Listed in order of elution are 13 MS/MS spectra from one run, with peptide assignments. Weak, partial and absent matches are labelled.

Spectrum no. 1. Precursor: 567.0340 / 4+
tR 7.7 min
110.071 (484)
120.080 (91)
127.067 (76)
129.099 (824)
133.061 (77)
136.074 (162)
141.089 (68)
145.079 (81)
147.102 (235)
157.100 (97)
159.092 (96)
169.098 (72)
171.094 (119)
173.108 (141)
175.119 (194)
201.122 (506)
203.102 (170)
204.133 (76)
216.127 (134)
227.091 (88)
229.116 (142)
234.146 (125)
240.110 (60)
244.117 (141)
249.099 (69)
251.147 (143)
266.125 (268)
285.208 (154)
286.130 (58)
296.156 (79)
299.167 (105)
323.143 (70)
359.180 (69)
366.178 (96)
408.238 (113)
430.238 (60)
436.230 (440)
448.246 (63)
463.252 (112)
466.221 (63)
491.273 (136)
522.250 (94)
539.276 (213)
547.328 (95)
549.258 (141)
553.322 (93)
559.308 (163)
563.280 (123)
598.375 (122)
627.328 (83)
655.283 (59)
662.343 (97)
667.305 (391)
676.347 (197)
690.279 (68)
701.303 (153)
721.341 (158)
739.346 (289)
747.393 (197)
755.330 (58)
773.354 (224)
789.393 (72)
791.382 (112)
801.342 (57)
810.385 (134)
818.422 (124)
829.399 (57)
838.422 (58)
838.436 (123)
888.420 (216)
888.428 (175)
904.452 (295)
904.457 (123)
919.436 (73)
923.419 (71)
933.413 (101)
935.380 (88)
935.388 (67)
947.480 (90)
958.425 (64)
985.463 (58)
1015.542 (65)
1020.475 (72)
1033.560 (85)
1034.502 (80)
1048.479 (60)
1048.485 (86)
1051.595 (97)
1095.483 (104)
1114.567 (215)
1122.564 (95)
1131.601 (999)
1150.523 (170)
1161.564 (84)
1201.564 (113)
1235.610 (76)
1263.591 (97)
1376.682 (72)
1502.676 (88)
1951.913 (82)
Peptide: SKPSSSSQSHHILPEDVVDSK with an M+1 precursor (likely, 65%) / anything else (unlikely, 35%)
Observed mass: 2264.107 Da (M+1 peak)
Explained peaks: 110.07 (imm H) | 773.35 (y7-18) | 888.43 (y8) | 1150.52 (b11) | 234.15 (y2) | 791.38 (y7) | 662.34 (y6) | 157.10 (b3^2+) | 1263.59 (b12) | 1951.91 (y18) | 296.16 (b3-17) | 1235.61 (a12) | 1376.68 (b13) | 448.25 (y4) | 430.24 (y4-18)

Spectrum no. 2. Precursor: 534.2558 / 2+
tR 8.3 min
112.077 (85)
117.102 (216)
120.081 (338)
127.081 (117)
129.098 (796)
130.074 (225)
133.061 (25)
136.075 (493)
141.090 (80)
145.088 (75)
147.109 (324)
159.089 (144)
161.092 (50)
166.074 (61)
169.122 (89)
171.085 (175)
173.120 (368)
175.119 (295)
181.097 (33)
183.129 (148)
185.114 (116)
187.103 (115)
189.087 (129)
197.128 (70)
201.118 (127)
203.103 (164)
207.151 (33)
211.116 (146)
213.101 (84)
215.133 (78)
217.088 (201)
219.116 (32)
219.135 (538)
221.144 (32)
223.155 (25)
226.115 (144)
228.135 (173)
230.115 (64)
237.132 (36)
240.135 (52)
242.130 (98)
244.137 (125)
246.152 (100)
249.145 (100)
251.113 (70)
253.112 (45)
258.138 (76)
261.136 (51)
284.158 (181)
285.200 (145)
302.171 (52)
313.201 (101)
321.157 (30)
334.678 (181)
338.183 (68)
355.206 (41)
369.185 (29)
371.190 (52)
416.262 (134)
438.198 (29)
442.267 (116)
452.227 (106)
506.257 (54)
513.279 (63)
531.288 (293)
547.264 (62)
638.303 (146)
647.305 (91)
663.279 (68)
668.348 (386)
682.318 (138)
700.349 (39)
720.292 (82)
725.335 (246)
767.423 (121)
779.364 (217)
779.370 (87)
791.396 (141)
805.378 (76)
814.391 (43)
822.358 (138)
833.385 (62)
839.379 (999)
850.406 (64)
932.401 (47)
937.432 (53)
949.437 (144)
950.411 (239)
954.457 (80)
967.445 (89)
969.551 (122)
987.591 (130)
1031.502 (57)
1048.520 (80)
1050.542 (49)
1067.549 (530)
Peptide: VQNSWNYR with an M+1 precursor (confident, 99%)
Elemental formula: C47H67N15O14; Observed mass: 1066.497 Da (M+1 peak); Order taken from the database: none
Explained peaks: 839.38 (y6) | 136.08 (imm Y) | 175.12 (y1) | 725.34 (y5) | 950.41 (y7-17) | 228.14 (b2) | 638.30 (y4) | 159.09 (imm W) | 949.44 (y7-18) | 822.36 (y6-17) | 452.23 (y3) | 967.45 (y7) | 338.18 (y2) | 321.16 (y2-17)

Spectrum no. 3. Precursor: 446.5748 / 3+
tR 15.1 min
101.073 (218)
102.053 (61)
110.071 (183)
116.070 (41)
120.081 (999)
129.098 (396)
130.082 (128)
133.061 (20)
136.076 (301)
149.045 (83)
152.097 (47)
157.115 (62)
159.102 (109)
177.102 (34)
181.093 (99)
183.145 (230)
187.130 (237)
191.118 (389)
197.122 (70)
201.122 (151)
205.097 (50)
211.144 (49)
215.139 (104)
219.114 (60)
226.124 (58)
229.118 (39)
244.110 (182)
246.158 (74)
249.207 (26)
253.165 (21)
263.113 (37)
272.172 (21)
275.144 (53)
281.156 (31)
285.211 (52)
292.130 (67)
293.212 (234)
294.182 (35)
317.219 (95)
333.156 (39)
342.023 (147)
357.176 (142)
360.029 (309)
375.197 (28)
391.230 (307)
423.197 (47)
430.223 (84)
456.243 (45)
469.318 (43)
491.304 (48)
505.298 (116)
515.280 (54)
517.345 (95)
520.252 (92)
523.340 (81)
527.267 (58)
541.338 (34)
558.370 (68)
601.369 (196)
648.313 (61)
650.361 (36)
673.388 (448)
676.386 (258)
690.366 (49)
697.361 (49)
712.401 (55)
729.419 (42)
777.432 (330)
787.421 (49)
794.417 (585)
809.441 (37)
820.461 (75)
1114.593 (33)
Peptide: FGQPLPGLHDQK with an M+1 precursor (possible, 55%) / anything else (possible, 45%)
Observed mass: 1336.703 Da (M+1 peak)
Explained peaks: 120.08 (imm F) | 794.42 (y7) | 101.07 (imm Q) | 110.07 (imm H) | 520.25 (int PGLHD) | 648.31 (int PGLHDQ) | 205.10 (b2) | 697.36 (b7) | 423.20 (int GLHD) | 333.16 (b3) | 177.10 (a2) | 1114.59 (y10-18)

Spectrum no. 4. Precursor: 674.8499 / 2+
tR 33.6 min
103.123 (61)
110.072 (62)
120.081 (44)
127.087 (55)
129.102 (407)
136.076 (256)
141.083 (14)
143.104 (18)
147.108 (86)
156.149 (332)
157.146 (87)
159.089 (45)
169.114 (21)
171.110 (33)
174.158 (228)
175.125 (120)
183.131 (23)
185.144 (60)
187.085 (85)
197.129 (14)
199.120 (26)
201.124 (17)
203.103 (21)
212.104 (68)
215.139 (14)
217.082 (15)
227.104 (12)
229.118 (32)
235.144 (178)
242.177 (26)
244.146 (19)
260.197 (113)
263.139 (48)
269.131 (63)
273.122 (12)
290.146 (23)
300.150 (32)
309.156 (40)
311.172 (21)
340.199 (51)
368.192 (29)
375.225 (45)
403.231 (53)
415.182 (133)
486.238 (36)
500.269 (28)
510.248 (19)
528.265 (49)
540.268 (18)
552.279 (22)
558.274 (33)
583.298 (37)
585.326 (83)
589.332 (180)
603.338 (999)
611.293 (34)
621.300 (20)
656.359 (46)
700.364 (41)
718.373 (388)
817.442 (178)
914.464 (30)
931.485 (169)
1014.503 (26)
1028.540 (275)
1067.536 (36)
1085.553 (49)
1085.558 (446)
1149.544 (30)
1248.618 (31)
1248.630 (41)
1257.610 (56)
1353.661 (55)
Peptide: VYGPNVESVIDR with an M+1 precursor (confident, 99%)
Elemental formula: C59H94N16O20; Observed mass: 1347.685 Da (M+1 peak); Order taken from the database: S8-V9, D11-R12
Explained peaks: 1085.56 (y10) | 718.37 (y6) | 1028.54 (y9) | 136.08 (imm Y) | 589.33 (y5) | 235.14 (a2) | 817.44 (y7) | 931.49 (y8) | 403.23 (y3) | 263.14 (b2) | 700.36 (y6-18) | 1248.62 (y11) | 914.46 (y8-17) | 368.19 (int GPNV) | 290.15 (y2) | 311.17 (int PNV) | 273.12 (y2-17)

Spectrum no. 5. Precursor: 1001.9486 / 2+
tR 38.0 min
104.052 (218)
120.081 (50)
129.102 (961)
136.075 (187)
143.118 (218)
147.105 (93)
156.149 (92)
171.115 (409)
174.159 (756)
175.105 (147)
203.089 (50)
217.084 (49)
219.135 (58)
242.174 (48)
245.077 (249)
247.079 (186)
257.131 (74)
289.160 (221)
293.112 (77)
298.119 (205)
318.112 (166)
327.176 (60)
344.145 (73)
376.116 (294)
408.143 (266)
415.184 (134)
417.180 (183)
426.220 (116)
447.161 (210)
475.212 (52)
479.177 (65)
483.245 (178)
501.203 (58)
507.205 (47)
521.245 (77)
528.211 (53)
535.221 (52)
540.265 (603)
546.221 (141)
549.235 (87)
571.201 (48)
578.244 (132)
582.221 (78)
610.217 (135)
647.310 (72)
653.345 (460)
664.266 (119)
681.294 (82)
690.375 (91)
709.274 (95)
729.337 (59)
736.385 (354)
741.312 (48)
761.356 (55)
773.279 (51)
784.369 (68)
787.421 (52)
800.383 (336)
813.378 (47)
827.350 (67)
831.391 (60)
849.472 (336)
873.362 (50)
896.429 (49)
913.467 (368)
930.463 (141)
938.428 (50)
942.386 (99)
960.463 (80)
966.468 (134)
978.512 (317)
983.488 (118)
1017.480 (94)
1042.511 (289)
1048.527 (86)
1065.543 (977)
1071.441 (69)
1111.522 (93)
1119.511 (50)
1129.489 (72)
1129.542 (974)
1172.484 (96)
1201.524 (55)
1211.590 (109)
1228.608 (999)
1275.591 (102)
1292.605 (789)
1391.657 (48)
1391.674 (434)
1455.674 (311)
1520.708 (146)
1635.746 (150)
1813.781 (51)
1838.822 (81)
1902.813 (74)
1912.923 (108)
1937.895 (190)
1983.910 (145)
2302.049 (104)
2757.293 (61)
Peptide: VAMDEYYSELM[Oxidation]LGGHNR with an M+2 precursor (confident, 99%)
Elemental formula: C85H129N23O29S2; Observed mass: 2001.883 Da (M+2 peak); Order taken from the database: V1-A2, M3-D4, N16-R17
Explained peaks: 1228.61 (y11-64) | 1065.54 (y10-64) | 1129.54 (y10) | 1292.61 (y11) | 540.27 (y5) | 653.35 (y6) | 1391.67 (y12-64) | 171.12 (b2) | 913.47 (y8) | 736.39 (y7-64) | 800.38 (y7) | 849.47 (y8-64) | 978.51 (y9-64) | 1455.67 (y12) | 376.12 (int MDE) | 1042.51 (y9) | 408.14 (int DEY) | 289.16 (y2) | 104.05 (imm M) | 143.12 (a2) | 136.08 (imm Y) | 417.18 (b4) | 483.25 (y4) | 318.11 (int AMD) | 1635.75 (y14-64) | 1520.71 (y13-64) | 546.22 (b5) | 426.22 (y3) | 1275.59 (y11-17) | 709.27 (b6) | 1111.52 (y10-18) | 681.29 (a6) | 1201.52 (b10) | 528.21 (b5-18) | 896.43 (y8-17) | 571.20 (int DEYY)

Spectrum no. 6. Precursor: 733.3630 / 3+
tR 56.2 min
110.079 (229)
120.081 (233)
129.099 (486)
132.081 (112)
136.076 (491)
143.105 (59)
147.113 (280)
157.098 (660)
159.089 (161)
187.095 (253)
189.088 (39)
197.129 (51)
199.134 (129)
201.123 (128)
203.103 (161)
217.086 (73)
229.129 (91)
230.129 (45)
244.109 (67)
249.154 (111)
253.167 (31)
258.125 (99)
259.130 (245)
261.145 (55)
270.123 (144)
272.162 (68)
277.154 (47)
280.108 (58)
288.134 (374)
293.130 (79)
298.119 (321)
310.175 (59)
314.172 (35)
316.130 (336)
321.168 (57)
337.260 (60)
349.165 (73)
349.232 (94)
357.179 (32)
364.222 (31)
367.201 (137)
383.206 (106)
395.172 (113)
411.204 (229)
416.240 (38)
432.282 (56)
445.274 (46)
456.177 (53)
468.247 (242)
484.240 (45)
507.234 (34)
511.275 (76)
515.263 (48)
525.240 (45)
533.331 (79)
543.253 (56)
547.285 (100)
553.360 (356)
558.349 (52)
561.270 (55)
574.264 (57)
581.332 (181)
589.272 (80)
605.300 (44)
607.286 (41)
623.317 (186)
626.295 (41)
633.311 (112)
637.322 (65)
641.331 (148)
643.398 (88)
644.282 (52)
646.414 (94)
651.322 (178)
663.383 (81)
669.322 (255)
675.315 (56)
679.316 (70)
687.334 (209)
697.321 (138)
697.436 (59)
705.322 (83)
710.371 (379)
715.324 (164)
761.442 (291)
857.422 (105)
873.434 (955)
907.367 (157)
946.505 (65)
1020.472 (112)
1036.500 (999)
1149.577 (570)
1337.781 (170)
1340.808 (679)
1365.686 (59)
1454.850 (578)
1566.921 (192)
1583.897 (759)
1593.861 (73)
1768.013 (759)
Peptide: AWFYHSDISSELDLTTAIK with an M+1 precursor (probable, 85%) / anything else (unlikely, 15%)
Elemental formula: C101H149N23O32; Observed mass: 2197.067 Da (M+1 peak); Order taken from the database: A1-W2, F3-H5, S6-D7, S9-L12, T16-I18
Explained peaks: 136.08 (imm Y) | 761.44 (y7) | 147.11 (y1) | 120.08 (imm F) | 159.09 (imm W) | 907.37 (b7) | 1020.47 (b8) | 258.13 (b2) | 646.41 (y6) | 705.32 (b5) | 533.33 (y5) | 432.28 (y4) | 230.13 (a2)

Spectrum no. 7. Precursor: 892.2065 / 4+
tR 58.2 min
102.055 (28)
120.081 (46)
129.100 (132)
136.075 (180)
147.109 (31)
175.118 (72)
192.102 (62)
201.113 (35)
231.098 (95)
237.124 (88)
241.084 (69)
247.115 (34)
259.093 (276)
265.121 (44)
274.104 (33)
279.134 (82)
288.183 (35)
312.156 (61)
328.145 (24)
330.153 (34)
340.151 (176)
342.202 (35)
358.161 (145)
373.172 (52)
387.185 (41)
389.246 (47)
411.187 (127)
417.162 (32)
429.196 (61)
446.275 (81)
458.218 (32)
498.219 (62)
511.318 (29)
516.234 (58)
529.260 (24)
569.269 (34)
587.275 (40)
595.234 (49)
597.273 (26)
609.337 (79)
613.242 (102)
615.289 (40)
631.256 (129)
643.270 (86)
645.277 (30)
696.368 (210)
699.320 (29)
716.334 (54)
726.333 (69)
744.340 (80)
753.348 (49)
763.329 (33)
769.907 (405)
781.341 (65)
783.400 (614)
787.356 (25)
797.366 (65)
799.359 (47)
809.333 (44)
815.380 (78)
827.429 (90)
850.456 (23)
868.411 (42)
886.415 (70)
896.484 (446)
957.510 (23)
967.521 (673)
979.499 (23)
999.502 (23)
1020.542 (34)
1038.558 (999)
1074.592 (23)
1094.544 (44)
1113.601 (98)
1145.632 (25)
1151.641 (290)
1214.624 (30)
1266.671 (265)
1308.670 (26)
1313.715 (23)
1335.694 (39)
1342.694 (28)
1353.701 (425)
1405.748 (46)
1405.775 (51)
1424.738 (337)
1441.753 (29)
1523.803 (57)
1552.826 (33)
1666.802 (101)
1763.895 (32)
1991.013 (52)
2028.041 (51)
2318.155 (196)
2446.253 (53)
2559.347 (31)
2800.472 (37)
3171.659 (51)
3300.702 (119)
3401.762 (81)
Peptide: YTEEELLQLKPTEPVKPNFDVDEFNSIIEK with an M+1 precursor (probable, 90%)
Elemental formula: C162H250N36O54; Observed mass: 3564.797 Da (M+1 peak); Order taken from the database: E4-L6, P11-E13, P14-K16, P17-V21, F24-I27, I28-K30
Explained peaks: 896.48 (y23^3+) | 2318.16 (y20) | 136.08 (imm Y) | 3300.70 (y28) | 1666.80 (y14) | 827.43 (b14-18^2+) | 237.12 (a2) | 3401.76 (y29) | 2446.25 (y21) | 1991.01 (y17) | 3171.66 (y27) | 389.25 (y3) | 120.08 (imm F) | 1094.54 (y9) | 265.12 (b2) | 1335.69 (y23-17^2+) | 2800.47 (y24) | 2559.35 (y22) | 1214.62 (y21-18^2+) | 102.06 (imm E) | 850.46 (y7) | 979.50 (y8)

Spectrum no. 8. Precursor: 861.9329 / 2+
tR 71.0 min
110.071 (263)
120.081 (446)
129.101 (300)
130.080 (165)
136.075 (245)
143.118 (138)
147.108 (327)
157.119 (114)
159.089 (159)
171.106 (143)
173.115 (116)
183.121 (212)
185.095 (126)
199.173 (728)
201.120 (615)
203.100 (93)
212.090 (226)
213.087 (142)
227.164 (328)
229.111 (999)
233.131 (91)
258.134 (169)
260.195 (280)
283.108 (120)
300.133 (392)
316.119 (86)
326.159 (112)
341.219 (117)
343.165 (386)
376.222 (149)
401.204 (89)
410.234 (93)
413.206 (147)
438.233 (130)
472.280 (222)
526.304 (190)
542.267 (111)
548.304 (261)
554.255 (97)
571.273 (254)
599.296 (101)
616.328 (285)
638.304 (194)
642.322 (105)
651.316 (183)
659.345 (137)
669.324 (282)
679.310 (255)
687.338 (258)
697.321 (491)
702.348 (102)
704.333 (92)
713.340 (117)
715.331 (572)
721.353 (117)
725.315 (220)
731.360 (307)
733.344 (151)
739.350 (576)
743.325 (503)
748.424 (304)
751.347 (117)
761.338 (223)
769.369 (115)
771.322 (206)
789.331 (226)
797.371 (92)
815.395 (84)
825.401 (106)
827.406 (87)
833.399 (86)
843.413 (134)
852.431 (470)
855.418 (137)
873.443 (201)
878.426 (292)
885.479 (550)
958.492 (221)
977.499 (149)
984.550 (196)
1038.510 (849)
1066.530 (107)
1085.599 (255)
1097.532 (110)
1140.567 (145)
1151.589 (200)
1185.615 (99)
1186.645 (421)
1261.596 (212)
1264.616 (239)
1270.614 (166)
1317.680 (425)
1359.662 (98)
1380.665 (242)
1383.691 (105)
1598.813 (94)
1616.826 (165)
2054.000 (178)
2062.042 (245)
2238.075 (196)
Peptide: DLLNDIWITSTESSK with an M+1 precursor (probable, 90%)
Elemental formula: C75H120N18O28; Observed mass: 1721.851 Da (M+1 peak); Order taken from the database: D1-L3, N4-D5, S10-K15
Explained peaks: 1038.51 (y9) | 739.35 (y7) | 852.43 (y8) | 129.10 (y1-18) | 571.27 (b5) | 1380.67 (y12) | 1151.59 (y10) | 638.30 (y6) | 438.23 (b4-18) | 1383.69 (b12-18)

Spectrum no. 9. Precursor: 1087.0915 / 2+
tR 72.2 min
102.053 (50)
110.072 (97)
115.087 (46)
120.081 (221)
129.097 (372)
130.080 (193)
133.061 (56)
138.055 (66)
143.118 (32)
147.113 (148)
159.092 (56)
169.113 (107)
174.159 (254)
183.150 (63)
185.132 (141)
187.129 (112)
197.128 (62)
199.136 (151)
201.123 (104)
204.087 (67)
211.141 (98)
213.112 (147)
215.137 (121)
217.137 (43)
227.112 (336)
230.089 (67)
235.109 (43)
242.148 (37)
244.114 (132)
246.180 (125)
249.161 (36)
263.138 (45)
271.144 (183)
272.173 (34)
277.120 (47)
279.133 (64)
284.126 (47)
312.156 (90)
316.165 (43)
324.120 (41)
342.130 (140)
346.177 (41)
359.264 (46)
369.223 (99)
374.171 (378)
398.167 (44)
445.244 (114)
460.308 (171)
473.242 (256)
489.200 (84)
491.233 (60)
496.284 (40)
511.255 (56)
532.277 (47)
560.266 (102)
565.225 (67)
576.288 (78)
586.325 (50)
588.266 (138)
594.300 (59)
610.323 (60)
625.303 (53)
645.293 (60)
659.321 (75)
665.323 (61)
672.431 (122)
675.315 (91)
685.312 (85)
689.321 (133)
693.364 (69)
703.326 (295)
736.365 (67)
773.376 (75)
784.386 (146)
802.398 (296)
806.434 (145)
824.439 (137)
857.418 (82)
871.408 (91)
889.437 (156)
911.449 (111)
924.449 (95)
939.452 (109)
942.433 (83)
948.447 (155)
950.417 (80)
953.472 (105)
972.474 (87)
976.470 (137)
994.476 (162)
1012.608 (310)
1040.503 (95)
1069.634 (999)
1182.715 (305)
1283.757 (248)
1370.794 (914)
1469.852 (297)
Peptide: LTDPEFVSTLGPQDLVTIVK with an M+1 precursor (confident, 99%)
Elemental formula: C99H162N22O32; Observed mass: 2172.168 Da (M+1 peak); Order taken from the database: L1-T2, D3-F6, P12-V16
Explained peaks: 1069.63 (y10) | 1370.79 (y13) | 374.17 (int PEF) | 1012.61 (y9) | 1182.72 (y11) | 1469.85 (y14) | 802.40 (b7) | 703.33 (b6) | 473.24 (int PEFV) | 1283.76 (y12) | 120.08 (imm F) | 460.31 (y4) | 889.44 (b8) | 147.11 (y1) | 784.39 (b7-18) | 342.13 (int DPE) | 246.18 (y2) | 215.14 (b2) | 201.12 (int VT) | 871.41 (b8-18) | 312.16 (b3-18) | 972.47 (b9-18) | 685.31 (b6-18) | 489.20 (int DPEF) | 197.13 (b2-18) | 277.12 (int EF) | 359.26 (y3) | 398.17 (int GPQD) | 324.12 (int DPE-18)

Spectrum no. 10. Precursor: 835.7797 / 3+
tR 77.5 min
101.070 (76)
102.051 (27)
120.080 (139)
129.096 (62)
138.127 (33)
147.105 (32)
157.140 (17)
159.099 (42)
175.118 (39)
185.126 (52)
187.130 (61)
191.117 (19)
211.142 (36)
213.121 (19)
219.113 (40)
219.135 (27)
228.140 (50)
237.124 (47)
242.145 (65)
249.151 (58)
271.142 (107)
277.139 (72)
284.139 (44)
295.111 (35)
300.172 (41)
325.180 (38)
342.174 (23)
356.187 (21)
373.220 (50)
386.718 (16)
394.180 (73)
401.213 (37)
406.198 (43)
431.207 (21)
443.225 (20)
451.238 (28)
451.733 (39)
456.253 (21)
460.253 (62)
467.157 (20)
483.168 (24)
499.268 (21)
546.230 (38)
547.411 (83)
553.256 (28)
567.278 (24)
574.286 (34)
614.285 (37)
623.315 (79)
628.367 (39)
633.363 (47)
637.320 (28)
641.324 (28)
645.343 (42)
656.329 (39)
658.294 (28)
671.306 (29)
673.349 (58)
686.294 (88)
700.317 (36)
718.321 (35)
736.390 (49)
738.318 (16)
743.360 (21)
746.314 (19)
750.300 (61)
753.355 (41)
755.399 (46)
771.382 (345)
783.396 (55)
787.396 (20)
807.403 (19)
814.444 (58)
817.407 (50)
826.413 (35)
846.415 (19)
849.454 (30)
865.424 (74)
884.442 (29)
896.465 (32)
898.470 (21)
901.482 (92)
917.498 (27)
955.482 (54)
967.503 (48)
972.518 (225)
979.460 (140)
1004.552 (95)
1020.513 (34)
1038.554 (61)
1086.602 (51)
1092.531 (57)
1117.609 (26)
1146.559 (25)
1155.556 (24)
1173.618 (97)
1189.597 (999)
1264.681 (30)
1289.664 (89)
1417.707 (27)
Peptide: FAIDQVVEALKVPLNNQYSPTR with an M+3 precursor (likely, 75%) / FAIDQ[Deamidated]VVEALKVPLNNQYSPTR with an M+2 precursor (unlikely, 15%)
The 1 Da shift has two readings: isotope or deamidation.
Observed mass: 2504.317 Da (M+3 peak)
Explained peaks under the best match: 1189.60 (y10) | 979.46 (y8) | 120.08 (imm F) | 623.32 (y5) | 101.07 (imm Q) | 865.42 (y7) | 460.25 (y4) | 955.48 (b9-18) | 373.22 (y3) | 219.11 (b2) | 175.12 (y1) | 884.44 (b8-18) | 443.23 (y4-17) | 191.12 (a2)

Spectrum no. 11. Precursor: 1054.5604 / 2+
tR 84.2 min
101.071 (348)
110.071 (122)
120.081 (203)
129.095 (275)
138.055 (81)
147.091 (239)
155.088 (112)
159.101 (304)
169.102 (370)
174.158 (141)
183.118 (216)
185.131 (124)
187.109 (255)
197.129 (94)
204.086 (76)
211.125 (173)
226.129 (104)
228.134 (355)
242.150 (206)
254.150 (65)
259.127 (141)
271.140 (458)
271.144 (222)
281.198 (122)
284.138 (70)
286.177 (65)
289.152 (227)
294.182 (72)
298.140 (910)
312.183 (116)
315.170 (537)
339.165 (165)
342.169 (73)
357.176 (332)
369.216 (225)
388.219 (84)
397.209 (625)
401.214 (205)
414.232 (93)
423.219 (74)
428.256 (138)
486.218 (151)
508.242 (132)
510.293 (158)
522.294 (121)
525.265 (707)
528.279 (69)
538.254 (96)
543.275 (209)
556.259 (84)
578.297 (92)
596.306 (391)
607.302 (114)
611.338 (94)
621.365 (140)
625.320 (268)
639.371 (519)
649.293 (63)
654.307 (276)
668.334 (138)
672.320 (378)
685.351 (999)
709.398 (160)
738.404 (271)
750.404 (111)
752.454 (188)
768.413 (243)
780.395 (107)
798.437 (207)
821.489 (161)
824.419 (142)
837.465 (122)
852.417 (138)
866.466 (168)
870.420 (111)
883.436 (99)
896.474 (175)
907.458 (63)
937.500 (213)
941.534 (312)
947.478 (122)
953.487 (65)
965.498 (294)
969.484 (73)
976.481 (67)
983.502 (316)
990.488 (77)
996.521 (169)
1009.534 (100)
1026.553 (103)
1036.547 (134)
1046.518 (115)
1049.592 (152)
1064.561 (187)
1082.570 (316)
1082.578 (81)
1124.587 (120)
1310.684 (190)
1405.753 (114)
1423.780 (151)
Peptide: SVQLDEPTLVLDLPAEVQAA (confident, 99%)
Elemental formula: C93H154N22O33; Observed mass: 2107.106 Da; Order taken from the database: S1-V2, P7-T8, L11-D12, P14-E16, Q18-A20
Explained peaks: 685.35 (y7) | 298.14 (b3-17) | 525.27 (b5-18) | 397.21 (int DLPA) | 315.17 (b3) | 639.37 (int PTLVLD) | 271.14 (y3-18) | 596.31 (int PAEVQA) | 672.32 (b6) | 101.07 (imm Q) | 357.18 (int QLD) | 983.50 (b9) | 1082.57 (b10) | 965.50 (b9-18) | 654.31 (b6-18) | 187.11 (b2) | 289.15 (y3) | 543.28 (b5) | 798.44 (y8) | 1310.68 (b12) | 1064.56 (b10-18) | 1423.78 (b13) | 486.22 (int QLDE) | 852.42 (b8-18) | 428.26 (b4) | 668.33 (y7-17) | 1405.75 (b13-18) | 870.42 (b8) | 1026.55 (y10) | 1009.53 (y10-17) | 388.22 (y4)

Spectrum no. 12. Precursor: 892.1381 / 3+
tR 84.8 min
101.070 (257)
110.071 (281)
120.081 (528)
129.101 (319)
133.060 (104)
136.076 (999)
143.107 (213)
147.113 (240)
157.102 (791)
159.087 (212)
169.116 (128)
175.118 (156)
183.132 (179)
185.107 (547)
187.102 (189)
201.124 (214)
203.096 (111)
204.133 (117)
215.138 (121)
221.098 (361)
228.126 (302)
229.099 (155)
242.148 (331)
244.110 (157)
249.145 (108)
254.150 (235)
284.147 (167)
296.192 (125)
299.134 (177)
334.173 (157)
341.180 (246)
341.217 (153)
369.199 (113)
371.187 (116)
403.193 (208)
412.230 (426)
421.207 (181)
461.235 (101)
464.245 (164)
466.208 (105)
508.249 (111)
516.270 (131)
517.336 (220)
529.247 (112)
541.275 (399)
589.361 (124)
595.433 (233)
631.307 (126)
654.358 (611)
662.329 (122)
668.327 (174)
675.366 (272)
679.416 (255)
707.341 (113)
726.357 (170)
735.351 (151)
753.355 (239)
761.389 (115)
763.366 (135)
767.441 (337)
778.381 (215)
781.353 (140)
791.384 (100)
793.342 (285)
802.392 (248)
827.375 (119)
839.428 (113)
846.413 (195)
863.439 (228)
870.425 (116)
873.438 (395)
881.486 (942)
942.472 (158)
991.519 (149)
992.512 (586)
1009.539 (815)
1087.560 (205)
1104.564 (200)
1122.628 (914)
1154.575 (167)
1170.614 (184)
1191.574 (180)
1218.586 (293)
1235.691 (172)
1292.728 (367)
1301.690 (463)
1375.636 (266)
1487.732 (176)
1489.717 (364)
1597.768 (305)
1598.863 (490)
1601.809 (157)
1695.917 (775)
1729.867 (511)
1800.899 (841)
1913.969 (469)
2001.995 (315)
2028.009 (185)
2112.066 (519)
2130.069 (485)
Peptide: YGISLLNNLDDYGILQNIIEAGHK with an M+1 precursor (confident, 98%)
Elemental formula: C120H189N31O38; Observed mass: 2673.392 Da (M+1 peak); Order taken from the database: Y1-I3, L5-D11, A21-H23
Explained peaks: 136.08 (imm Y) | 881.49 (y8) | 1122.63 (y10) | 1009.54 (y9) | 654.36 (y6) | 992.51 (y9-17) | 412.23 (y4) | 541.28 (y5) | 1292.73 (y12) | 767.44 (y7) | 129.10 (y1-18) | 1218.59 (b11) | 110.07 (imm H) | 101.07 (imm Q) | 147.11 (y1) | 403.19 (b4-18) | 1170.61 (y21^2+) | 421.21 (b4) | 1235.69 (y11) | 334.17 (b3) | 341.22 (int LLN) | 991.52 (y9-18)

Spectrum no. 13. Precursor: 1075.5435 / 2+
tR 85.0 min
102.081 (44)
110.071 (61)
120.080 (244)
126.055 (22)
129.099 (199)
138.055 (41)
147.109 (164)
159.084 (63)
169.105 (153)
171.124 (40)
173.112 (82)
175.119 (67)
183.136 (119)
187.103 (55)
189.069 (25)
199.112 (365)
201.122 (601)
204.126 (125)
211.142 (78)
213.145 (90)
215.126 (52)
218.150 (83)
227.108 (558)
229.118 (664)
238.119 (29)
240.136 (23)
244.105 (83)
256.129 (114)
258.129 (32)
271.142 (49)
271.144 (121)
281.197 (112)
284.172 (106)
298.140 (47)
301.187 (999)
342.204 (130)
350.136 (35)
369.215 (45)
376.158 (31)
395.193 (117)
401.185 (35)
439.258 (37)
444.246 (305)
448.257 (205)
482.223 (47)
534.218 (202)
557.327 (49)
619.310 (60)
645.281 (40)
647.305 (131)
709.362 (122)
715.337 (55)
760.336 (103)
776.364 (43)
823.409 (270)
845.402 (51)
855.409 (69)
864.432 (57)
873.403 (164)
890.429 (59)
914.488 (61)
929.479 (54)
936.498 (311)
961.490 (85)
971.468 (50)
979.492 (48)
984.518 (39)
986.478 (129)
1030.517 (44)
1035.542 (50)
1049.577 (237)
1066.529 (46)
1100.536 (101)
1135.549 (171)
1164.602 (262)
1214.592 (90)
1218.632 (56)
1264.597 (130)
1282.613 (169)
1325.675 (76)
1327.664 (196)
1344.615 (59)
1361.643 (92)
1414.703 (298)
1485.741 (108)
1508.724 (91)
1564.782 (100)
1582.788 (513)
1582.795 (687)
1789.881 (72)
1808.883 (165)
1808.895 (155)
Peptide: no reliable match
Observed mass: 2149.072 Da

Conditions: The enzyme used for digestion was trypsin.